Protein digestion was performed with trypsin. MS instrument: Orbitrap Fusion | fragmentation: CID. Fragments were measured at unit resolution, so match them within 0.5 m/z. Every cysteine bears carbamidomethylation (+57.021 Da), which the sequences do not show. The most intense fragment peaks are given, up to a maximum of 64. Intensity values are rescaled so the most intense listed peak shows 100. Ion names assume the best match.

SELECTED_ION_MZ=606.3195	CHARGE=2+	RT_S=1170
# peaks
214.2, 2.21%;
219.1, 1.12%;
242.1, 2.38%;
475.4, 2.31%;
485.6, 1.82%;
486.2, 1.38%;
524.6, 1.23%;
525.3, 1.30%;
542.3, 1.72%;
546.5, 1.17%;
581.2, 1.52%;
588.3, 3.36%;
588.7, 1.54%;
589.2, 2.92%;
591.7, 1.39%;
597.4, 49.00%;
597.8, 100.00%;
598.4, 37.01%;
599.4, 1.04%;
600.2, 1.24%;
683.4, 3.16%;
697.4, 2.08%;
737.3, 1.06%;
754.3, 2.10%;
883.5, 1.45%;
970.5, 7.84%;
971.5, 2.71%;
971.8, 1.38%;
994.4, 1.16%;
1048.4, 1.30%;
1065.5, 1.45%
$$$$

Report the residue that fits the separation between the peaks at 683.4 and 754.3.
They sit 70.9 apart, and that matches alanine (A) (residue mass 71.0).

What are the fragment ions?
[(475.4, "y5"), (683.4, "y7"), (754.3, "y8"), (970.5, "y10"), (242.1, "b2"), (214.2, "a2"), (597.4, "prec-H2O++"), (971.5, "y10 isotope")]

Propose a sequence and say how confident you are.
1. QISEAHAGSAIK [99%]

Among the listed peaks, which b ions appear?
b2.

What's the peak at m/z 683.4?
m/z 683.4: y7, the last 7 residues (HAGSAIK), charge 1+.